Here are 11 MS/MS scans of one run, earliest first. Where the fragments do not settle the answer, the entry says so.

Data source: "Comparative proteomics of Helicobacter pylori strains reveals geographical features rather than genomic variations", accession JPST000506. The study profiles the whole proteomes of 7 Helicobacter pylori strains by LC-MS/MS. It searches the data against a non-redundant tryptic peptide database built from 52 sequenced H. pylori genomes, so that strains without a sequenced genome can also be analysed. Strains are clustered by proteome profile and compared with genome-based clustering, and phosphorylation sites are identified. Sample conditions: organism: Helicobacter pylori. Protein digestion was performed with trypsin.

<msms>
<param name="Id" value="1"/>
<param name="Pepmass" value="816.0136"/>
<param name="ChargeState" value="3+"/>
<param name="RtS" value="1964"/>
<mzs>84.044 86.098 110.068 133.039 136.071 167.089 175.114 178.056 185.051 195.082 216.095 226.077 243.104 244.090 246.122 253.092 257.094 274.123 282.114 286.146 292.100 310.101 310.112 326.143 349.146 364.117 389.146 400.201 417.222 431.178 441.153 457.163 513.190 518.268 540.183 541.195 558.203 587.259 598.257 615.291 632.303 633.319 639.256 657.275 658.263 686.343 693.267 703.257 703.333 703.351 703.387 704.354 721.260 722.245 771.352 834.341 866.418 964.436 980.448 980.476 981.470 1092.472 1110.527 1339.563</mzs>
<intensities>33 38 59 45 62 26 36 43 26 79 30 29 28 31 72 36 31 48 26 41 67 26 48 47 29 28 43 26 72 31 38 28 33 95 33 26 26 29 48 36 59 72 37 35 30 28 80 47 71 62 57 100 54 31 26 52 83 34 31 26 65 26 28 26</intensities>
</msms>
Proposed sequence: GHDM[+15.9949]TYIC[+57.0215]LDNEN[+0.9840]YANTGGQR (confidence 40%); GHDM[+15.9949]TYIC[+57.0215]LDN[+0.9840]ENYANTGGQR (confidence 35%); GHDM[+15.9949]TYIC[+57.0215]LDNENYANTGGQR picked at isotope +1 (confidence 20%)
Neutral mass: 2445.019 Da
What each peak is, assuming the first: {"immonium E-H2O": 84.044, "immonium L/I": 86.098, "a2": 167.089, "y1": 175.114, "b2": 195.082, "int. NT": 216.095, "int. NE": 244.090, "int. HD": 253.092, "int. IC[+57.0215]": 274.123, "a3": 282.114, "y2-NH3": 286.146, "b3-H2O": 292.100, "b3": 310.112, "int. YAN": 349.146, "int. DM[+15.9949]T": 364.117, "int. C[+57.0215]LD": 389.146, "y4-NH3": 400.201, "y4": 417.222, "b4": 457.163, "y5": 518.268, "b5-H2O": 540.183, "b5": 558.203, "y6-NH3": 615.291, "y6": 632.303, "y7-NH3": 686.343, "a6": 693.267, "b6-H2O": 703.257, "y7": 703.351, "b6": 721.260, "b7": 834.341, "y8": 866.418, "y9-NH3": 964.436, "y9": 981.470, "y10-H2O": 1092.472, "y12": 1339.563}

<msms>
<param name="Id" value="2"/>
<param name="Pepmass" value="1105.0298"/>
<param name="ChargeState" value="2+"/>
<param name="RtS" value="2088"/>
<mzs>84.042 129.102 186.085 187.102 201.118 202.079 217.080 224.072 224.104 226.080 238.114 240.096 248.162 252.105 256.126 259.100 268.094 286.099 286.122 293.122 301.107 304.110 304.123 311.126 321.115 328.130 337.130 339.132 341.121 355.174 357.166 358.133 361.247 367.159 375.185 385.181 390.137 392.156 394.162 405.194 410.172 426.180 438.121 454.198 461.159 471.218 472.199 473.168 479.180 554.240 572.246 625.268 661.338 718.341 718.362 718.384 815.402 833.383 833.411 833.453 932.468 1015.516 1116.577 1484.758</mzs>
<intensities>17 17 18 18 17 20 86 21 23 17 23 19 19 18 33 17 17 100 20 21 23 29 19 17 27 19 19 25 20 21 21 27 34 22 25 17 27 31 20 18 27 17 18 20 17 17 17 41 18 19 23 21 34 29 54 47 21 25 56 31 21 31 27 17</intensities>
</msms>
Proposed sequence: TDSVSNGPSALTM[+15.9949]VN[+0.9840]GGQDLTK (confidence 80%); TDSVSDGPSALTM[+15.9949]VNGGQDLTK (confidence 5%)
The evidence is split between these peptides.
Neutral mass: 2208.045 Da
What each peak is, assuming the first: {"immonium Q-NH3": 84.042, "y1-H2O": 129.102, "b2": 217.080, "y2": 248.162, "int. PSA": 256.126, "int. SNG": 259.100, "b3-H2O": 286.099, "b3": 304.110, "int. N[+0.9840]GGQ": 358.133, "y3": 361.247, "b4-H2O": 385.181, "b5-H2O": 472.199, "y6": 661.338, "y7": 718.384, "y8-H2O": 815.402, "y8": 833.411, "y9": 932.468, "y10-CH4SO": 1015.516, "y15-CH4SO": 1484.758}

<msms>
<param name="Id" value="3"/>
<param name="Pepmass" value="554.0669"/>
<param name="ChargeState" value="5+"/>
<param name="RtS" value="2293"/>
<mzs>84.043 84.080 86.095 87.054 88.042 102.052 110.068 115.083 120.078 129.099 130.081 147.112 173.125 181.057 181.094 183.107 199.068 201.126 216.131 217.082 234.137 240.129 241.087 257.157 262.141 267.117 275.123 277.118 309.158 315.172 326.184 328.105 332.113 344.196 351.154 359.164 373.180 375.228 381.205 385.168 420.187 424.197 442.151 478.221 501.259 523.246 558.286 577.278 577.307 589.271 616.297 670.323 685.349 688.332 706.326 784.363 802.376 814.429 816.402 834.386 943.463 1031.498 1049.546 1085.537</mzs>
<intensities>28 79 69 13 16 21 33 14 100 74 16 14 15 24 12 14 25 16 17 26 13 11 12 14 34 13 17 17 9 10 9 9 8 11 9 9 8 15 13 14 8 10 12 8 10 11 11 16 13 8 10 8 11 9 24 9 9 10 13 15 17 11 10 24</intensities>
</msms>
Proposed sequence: DLSVNTGDWFGDMTKRVESWAHSK (confidence 25%); [+57.0215]-AFSDPKDLDNYLGSHAPDLSMM[+15.9949]IR (confidence 15%); [+57.0215]-AFSDPKDLDNYLGSHAPDLSM[+15.9949]MIR (confidence 10%); AFSDPKDLDNYLGSH[+57.0215]APDLSMM[+15.9949]IR (confidence 5%); other (confidence 45%)
Neutral mass: 2765.298 Da
What each peak is, assuming the first: {"immonium E-H2O": 84.043, "immonium K-NH3": 84.080, "immonium L/I": 86.095, "immonium N": 87.054, "a1": 88.042, "immonium H": 110.068, "immonium F": 120.078, "y1-NH3": 130.081, "y1": 147.112, "a2": 201.126, "y2-H2O": 216.131, "y2": 234.137, "y8+++": 315.172, "b7-NH3": 670.323, "b8-H2O": 784.363, "b8": 802.376, "y14++": 816.402, "b15++": 834.386, "y8": 943.463, "y17-H2O++": 1031.498}

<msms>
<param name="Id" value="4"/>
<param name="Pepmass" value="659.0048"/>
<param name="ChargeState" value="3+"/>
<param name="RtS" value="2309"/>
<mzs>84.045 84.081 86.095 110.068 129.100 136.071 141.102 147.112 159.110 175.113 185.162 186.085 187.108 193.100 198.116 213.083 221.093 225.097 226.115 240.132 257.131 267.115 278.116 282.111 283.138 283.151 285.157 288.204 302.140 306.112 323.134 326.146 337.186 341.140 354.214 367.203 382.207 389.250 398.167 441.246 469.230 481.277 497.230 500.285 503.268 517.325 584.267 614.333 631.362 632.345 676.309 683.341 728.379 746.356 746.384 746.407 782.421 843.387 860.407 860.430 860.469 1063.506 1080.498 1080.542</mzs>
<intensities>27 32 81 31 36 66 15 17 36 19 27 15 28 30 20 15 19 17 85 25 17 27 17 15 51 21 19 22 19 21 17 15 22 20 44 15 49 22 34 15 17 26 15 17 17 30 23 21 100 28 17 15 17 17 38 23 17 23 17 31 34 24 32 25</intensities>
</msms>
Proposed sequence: SVDPQGVVIGYNN[+0.9840]NQTLR (confidence 75%); SVDPQGVVIGYNNN[+0.9840]QTLR (confidence 20%)
The doubt is over which residue is modified.
Neutral mass: 1973.993 Da
What each peak is, assuming the first: {"immonium Q-NH3": 84.045, "immonium L/I": 86.095, "a2": 159.110, "y1": 175.113, "b2": 187.108, "int. PQG": 283.138, "int. QGV": 285.157, "y2": 288.204, "b3": 302.140, "int. PQGV": 382.207, "y3": 389.250, "int. DPQG": 398.167, "int. PQGVV": 481.277, "y4-NH3": 500.285, "y4": 517.325, "b6": 584.267, "y5-NH3": 614.333, "y5": 631.362, "b7": 683.341, "y6-H2O": 728.379, "y6": 746.384, "b8": 782.421, "y7-NH3": 843.387, "y7": 860.430, "y9-NH3": 1063.506, "y9": 1080.498}

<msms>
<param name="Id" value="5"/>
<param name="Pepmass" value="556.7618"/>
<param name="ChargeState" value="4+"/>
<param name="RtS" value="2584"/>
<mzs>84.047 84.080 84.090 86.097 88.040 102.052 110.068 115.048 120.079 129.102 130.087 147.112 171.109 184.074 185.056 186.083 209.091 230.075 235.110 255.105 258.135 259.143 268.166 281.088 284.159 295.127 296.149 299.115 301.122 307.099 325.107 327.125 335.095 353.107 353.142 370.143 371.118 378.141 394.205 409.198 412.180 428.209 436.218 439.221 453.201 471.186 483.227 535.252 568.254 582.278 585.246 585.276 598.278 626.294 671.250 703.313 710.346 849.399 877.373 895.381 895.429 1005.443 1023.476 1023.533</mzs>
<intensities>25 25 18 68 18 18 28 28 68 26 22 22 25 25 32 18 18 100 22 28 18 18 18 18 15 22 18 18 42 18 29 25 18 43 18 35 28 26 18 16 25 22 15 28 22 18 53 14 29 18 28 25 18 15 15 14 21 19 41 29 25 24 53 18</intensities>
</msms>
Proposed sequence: N[+0.9840]NASLPLGGDFNPTDRDYEK (confidence 50%); NN[+0.9840]ASLPLGGDFNPTDRDYEK (confidence 35%); other (confidence 15%)
The doubt is over which residue is modified.
Neutral mass: 2223.018 Da
What each peak is, assuming the first: {"immonium E-H2O": 84.047, "immonium K-NH3": 84.080, "immonium L/I": 86.097, "a1": 88.040, "immonium E": 102.052, "immonium F": 120.079, "y1-H2O": 129.102, "y1-NH3": 130.087, "y1": 147.112, "b2": 230.075, "y2-H2O": 258.135, "int. PLG": 268.166, "b3": 301.122, "b4-H2O": 370.143, "b4-NH3": 371.118, "y3": 439.221, "b5-H2O": 483.227, "b6": 598.278, "y5": 710.346, "y8-H2O": 1005.443, "y8": 1023.476}

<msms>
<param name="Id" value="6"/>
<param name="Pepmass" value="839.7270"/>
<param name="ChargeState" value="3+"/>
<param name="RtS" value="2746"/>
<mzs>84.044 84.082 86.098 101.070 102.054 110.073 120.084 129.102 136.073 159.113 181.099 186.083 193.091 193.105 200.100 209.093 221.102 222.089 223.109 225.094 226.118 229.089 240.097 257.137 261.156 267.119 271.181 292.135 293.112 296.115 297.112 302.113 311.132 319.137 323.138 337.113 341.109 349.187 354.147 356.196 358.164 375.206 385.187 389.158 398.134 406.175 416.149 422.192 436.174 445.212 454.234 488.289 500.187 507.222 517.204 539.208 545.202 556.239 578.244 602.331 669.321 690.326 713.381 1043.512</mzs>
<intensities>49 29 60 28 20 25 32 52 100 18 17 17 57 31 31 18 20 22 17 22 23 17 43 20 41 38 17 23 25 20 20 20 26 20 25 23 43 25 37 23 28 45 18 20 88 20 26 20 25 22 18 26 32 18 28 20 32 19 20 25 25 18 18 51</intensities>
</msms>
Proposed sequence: EDNGFYMGVGYQIGGAQQNINNK (confidence 90%)
Modified residues: none; Intensity explained: 45%; Protein match: Hop family outer membrane protein HopG (hopG, A0AAE7AN09); Neutral mass: 2516.159 Da
What each peak is: {"immonium E-H2O": 84.044, "immonium K-NH3": 84.082, "immonium L/I": 86.098, "immonium Q": 101.070, "a1": 102.054, "immonium F": 120.084, "y1-H2O": 129.102, "immonium Y": 136.073, "y2": 261.156, "b3-H2O": 341.109, "int. QNI": 356.196, "y3-NH3": 358.164, "y3": 375.206, "int. GAQQ": 385.187, "b4-H2O": 398.134, "b4": 416.149, "y4": 488.289, "b5-H2O": 545.202, "y5": 602.331, "y6-NH3": 713.381, "y10": 1043.512}

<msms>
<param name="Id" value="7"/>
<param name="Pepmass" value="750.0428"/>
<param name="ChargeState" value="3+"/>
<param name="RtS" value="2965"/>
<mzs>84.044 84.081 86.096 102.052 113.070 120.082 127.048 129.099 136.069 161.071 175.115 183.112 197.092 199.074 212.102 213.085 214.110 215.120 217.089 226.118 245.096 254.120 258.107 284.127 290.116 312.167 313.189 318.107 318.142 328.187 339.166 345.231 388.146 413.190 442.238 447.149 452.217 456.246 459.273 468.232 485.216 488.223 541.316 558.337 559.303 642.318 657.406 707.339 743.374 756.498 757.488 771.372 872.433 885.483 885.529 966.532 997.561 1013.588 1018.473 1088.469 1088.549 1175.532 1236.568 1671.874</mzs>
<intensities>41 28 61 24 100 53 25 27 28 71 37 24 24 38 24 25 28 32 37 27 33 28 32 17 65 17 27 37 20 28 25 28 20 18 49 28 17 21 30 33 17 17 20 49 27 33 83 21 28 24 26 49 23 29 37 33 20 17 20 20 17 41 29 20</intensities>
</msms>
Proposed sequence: [+57.0215]-MEEINREEFQEVVVNIGR (confidence 70%); other (confidence 30%)
Neutral mass: 2247.107 Da
What each peak is: {"immonium E-H2O": 84.044, "immonium L/I": 86.096, "immonium E": 102.052, "immonium F": 120.082, "a1": 161.071, "y1": 175.115, "y2-NH3": 215.120, "a2": 290.116, "int. VVN": 313.189, "b2": 318.107, "y3-NH3": 328.187, "y3": 345.231, "y4-NH3": 442.238, "b3": 447.149, "int. QEVV": 456.246, "y4": 459.273, "y5-NH3": 541.316, "y5": 558.337, "y6": 657.406, "y7": 756.498, "y8": 885.529, "y9": 1013.588, "b8": 1088.469, "y14-NH3": 1671.874}

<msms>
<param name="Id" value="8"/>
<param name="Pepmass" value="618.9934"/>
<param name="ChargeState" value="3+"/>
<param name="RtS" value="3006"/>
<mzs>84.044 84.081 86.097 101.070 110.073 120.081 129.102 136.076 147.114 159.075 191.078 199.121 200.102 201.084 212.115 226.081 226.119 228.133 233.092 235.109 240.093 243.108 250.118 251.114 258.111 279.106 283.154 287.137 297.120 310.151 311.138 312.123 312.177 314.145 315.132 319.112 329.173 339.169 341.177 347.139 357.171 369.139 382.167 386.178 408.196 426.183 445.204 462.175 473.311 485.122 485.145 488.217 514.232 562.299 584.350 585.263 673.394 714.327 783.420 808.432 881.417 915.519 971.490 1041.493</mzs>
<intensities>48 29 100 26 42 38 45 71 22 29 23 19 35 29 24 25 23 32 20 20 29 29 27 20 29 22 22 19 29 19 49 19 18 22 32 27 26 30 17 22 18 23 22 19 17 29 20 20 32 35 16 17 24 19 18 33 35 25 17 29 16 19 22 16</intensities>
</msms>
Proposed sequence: N[+0.9840]AQAQAEILNQAEQVVK (confidence 90%); NAQ[+0.9840]AQAEILNQAEQVVK (confidence 5%)
The doubt is over which residue is modified.
Modified residues: deamidation on N1; Intensity explained: 36%; Neutral mass: 1853.958 Da
What each peak is, assuming the first: {"immonium E-H2O": 84.044, "immonium K-NH3": 84.081, "immonium L/I": 86.097, "immonium Q": 101.070, "y1-H2O": 129.102, "y1": 147.114, "a2": 159.075, "a3": 287.137, "b3-H2O": 297.120, "int. NQA": 314.145, "b3": 315.132, "b4-NH3": 369.139, "b4": 386.178, "y4": 473.311, "b5": 514.232, "y5-H2O": 584.350, "b6": 585.263, "y6": 673.394, "b7": 714.327, "y8": 915.519}

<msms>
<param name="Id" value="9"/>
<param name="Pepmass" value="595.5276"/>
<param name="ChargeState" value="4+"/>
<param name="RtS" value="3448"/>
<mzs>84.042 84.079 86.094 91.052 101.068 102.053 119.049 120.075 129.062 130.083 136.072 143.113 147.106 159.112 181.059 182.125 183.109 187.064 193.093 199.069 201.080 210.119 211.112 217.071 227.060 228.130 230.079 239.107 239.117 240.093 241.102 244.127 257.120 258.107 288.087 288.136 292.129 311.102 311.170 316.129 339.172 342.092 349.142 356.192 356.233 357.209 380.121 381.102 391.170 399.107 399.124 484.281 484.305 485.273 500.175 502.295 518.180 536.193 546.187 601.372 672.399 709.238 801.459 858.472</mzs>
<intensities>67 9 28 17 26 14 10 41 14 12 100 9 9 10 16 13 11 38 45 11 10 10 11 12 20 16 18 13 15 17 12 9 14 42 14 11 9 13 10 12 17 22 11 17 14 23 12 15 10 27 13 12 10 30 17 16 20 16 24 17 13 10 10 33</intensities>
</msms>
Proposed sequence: EDDGFYM[+15.9949]SVGYQIGEAVQQVK (confidence 90%)
Modified residues: oxidation on M7; Intensity explained: 43%; Neutral mass: 2378.081 Da
What each peak is: {"immonium E-H2O": 84.042, "immonium K-NH3": 84.079, "immonium L/I": 86.094, "immonium Q": 101.068, "a1": 102.053, "y1-NH3": 130.083, "b2-H2O": 227.060, "int. SVG": 244.127, "int. GEA": 258.107, "int. DDG": 288.087, "b3-H2O": 342.092, "int. VQQ": 356.192, "y3-H2O": 356.233, "y3-NH3": 357.209, "int. M[+15.9949]SVG": 391.170, "b4-H2O": 399.107, "y4-NH3": 485.273, "y4": 502.295, "b5-H2O": 546.187, "y5": 601.372, "y6": 672.399, "b6-H2O": 709.238, "y7": 801.459, "y8": 858.472}

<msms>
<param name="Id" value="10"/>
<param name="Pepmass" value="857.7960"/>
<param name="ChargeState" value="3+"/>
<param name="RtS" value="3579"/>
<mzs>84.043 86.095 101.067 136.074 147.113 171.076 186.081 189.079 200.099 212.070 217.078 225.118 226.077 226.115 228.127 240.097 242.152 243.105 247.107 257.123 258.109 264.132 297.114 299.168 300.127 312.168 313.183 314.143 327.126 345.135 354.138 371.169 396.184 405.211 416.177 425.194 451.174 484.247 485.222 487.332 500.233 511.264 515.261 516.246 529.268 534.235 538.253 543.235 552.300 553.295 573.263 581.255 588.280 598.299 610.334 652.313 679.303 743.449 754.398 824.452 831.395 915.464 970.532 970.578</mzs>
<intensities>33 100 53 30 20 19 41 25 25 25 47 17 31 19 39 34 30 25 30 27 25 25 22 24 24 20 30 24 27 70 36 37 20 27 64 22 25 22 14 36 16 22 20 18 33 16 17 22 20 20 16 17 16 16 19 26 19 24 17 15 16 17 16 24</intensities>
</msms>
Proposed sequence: SEQAIQYLQGQQNILNNAANLLK (confidence 85%); other (confidence 15%)
Modified residues: none; Intensity explained: 44%; Protein match: Outer membrane porin and adhesin HopC putative signal peptide (NCTC13094_01042, A0A377RUY5); Neutral mass: 2570.366 Da
What each peak is: {"immonium E-H2O": 84.043, "immonium L/I": 86.095, "immonium Y": 136.074, "y1": 147.113, "b2": 217.078, "int. NAA": 257.123, "int. LQG": 299.168, "int. NNA": 300.127, "int. QAI": 313.183, "int. QGQ": 314.143, "b3-H2O": 327.126, "b3": 345.135, "int. QQN": 371.169, "int. IQY": 405.211, "b4": 416.177, "int. QQNI": 484.247, "y4": 487.332, "b5-H2O": 511.264, "b5": 529.268, "y7": 743.449, "b8-H2O": 915.464, "y9": 970.578}

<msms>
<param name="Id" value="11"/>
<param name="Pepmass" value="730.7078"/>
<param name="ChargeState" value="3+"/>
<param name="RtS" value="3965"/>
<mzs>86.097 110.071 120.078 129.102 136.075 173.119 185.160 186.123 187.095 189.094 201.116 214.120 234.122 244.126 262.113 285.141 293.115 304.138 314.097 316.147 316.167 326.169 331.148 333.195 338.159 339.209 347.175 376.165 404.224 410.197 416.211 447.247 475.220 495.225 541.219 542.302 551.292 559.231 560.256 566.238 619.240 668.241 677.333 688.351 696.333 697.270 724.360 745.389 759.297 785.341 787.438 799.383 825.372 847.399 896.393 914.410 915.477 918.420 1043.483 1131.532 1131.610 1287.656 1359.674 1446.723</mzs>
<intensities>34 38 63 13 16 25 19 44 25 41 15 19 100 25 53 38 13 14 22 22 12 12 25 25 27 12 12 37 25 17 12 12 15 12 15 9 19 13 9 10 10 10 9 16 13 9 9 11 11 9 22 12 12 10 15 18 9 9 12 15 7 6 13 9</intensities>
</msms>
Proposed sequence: [+57.0215]-GFNVIGVSIDSEQVHFAWK (confidence 70%); other (confidence 30%)
Neutral mass: 2189.102 Da
What each peak is: {"immonium L/I": 86.097, "immonium H": 110.071, "immonium F": 120.078, "y1-H2O": 129.102, "int. NV-CO": 186.123, "int. NV": 214.120, "a2": 234.122, "int. GVS": 244.126, "b2": 262.113, "int. SID": 316.147, "y2-NH3": 316.167, "y2": 333.195, "b3": 376.165, "y3": 404.224, "b4": 475.220, "y4": 551.292, "y5": 688.351, "y6": 787.438, "y7": 915.477, "y9": 1131.532, "y11": 1359.674, "y12": 1446.723}